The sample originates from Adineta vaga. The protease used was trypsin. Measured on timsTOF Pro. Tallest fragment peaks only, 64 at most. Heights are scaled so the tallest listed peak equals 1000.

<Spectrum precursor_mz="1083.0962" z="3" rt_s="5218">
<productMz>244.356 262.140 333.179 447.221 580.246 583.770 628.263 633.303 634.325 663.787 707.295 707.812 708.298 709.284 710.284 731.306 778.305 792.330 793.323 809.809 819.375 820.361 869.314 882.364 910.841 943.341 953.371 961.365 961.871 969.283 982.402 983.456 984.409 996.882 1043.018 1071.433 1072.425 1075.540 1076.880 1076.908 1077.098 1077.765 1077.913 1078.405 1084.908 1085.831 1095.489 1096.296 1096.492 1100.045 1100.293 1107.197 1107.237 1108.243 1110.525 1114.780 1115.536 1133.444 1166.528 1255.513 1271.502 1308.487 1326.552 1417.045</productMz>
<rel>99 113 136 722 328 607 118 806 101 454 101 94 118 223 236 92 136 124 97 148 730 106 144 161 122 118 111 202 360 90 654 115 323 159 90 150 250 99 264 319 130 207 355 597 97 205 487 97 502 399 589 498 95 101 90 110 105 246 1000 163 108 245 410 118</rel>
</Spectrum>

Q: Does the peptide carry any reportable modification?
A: Yes. To be listed: carbamidomethylation on C7, carbamidomethylation on C10, carbamidomethylation on C12, carbamidomethylation on C13 and carbamidomethylation on C17.

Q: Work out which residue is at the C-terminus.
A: Lysine, K.

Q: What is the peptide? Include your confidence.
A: LDGMYEC(cam)ILC(cam)AC(cam)C(cam)STSC(cam)PSYWWNADK
Conf.: firm, 99%

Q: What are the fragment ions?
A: {"1166.528": "y9", "633.303": "y5", "819.375": "y6", "447.221": "y4", "982.402": "b8", "583.770": "y9++", "1096.492": "b9 M+1", "1095.489": "b9", "663.787": "y10++", "1326.552": "b11", "961.871": "y15++ M+1", "580.246": "b5", "1076.908": "y17++", "1133.444": "y18++", "709.284": "b6", "961.365": "y15++", "1255.513": "b10", "996.882": "y16++", "869.314": "b7", "333.179": "y3", "1077.098": "prec-H2O+++", "792.330": "y13-H2O++", "262.140": "y2", "707.295": "y11++"}

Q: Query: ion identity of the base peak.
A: Peak m/z 1166.528 -> y9: the last 9 residues (PSYWWNADK), charge 1+.

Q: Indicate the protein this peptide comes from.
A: Succinate dehydrogenase [ubiquinone] iron-sulfur subunit, mitochondrial (EDS130_LOCUS6299, A0A813UQQ9, Adineta ricciae), residues 1739 to 1764 (shared; other genes: 7).

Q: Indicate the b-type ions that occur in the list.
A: b5, b6, b7, b8, b9, b10 and b11.